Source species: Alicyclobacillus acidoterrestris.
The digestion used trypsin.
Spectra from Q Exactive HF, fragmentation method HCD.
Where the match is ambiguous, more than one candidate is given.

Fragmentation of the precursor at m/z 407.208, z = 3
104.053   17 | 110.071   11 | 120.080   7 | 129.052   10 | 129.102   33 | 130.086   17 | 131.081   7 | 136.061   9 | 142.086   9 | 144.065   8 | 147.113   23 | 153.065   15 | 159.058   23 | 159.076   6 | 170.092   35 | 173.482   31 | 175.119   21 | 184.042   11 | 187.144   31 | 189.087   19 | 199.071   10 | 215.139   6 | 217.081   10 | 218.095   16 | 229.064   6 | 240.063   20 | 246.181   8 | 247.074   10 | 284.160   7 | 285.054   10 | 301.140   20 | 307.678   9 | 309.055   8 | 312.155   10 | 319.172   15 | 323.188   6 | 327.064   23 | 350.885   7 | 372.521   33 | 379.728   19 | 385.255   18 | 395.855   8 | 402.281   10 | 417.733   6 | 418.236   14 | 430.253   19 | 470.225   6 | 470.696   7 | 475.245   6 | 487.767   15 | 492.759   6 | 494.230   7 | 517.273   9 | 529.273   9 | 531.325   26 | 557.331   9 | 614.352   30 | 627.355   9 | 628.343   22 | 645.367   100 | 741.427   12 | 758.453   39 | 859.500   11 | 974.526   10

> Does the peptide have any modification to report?
No reportable modification.

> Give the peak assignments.
104.053 immonium M | 129.102 y1-H2O | 130.086 y1-NH3 | 147.113 y1 | 187.144 internal-TL-CO | 189.087 internal-DT-CO | 199.071 internal-DT-H2O | 215.139 internal-TL | 217.081 internal-DT | 218.095 a2 | 229.064 b2-NH3 | 246.181 y2 | 247.074 internal-MD | 323.188 y5^2+ | 379.728 y6^2+ | 385.255 y3-NH3 | 402.281 y3 | 430.253 y7^2+ | 487.767 y8^2+ | 531.325 y4 | 627.355 y5-H2O | 628.343 y5-NH3 | 645.367 y5 | 741.427 y6-NH3 | 758.453 y6 | 859.500 y7 | 974.526 y8

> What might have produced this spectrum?
NMDTLNERVK [99%]

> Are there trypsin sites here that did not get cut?
1, on the C-terminal side of R8.

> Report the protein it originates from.
Peroxiredoxin (K1I37_07755, A0A9E6ZPG7), residues 20 to 29.